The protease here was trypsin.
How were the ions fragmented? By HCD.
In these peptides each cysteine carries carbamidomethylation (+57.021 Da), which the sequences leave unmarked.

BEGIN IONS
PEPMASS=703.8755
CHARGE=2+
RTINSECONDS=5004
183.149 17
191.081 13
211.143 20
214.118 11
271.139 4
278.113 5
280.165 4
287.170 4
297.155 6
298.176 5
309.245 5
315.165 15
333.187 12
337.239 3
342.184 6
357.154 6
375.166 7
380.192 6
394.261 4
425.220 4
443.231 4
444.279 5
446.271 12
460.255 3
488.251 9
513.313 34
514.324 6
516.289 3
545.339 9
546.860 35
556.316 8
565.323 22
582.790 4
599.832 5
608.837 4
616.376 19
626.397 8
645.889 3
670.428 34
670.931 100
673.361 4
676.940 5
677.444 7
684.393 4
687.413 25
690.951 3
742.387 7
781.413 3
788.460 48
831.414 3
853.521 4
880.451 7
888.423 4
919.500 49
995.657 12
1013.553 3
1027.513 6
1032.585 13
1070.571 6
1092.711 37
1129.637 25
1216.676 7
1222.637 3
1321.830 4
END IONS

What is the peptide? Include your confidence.
[Carbamyl]-FSPLMTAAVLGTR - 99%

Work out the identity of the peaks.
- y9, 919.500
- y8, 788.460
- y11, 1129.637
- y7, 687.413
- y11^2+, 565.323
- y6, 616.376
- b1, 191.081
- y10, 1032.585
- y3, 333.187
- y4, 446.271
- y5, 545.339
- b4, 488.251
- y11-H2O^2+, 556.316
- y12, 1216.676
- b3, 375.166
- PLM internal, 342.184
- b3-H2O, 357.154
- y12-H2O^2+, 599.832
- SPL internal, 298.176
- b2, 278.113
- PLMT internal, 443.231
- SPL-H2O internal, 280.165
- y12^2+, 608.837
- y9^2+, 460.255

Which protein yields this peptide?
Pyridoxal-dependent decarboxylase domain-containing protein 1 (PDXDC1, Q6P996), residues 459 to 471.

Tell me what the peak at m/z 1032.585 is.
The signal at m/z 1032.585 is annotated y10: the last 10 residues (LMTAAVLGTR), charge 1+.

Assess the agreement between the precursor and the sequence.
m/z (calc) = 703.8767; error = -1.7 ppm.

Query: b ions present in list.
b1, b2, b3 and b4.